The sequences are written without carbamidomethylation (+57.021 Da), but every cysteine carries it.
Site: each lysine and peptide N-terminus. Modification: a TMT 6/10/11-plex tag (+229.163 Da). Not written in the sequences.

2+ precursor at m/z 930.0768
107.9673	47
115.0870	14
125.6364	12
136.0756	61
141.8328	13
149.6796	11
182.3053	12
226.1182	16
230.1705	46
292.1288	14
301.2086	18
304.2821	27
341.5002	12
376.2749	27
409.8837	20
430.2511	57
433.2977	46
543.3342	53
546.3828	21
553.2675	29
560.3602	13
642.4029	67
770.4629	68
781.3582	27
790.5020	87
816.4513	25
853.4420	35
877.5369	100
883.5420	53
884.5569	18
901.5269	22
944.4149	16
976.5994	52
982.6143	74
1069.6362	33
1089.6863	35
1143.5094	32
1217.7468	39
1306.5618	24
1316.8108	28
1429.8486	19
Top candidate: AELVQLVSPFLGK (99%)
Calculated mass: 1858.1334 Da | Share of listed intensity explained: 63% | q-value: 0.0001
Ion assignments:
- 877.5369: y6
- 790.5020: y5
- 982.6143: b7
- 770.4629: b5
- 642.4029: b4
- 430.2511: b2
- 543.3342: b3
- 883.5420: b6
- 976.5994: y7
- 230.1705: tag ion
- 433.2977: y2
- 1217.7468: y9
- 1089.6863: y8
- 1069.6362: b8
- 1316.8108: y10
- 376.2749: y1
- 546.3828: y3
- 301.2086: b1

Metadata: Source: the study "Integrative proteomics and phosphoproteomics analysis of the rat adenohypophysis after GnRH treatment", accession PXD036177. Sample: Rattus norvegicus. Conditions of this sample: material: adenohypophysis; multiplexed conditions: negative control and GnRH (gonadorelin) treated. Proteolytic enzyme: trypsin. Spectra from Q Exactive HF, fragmentation method HCD.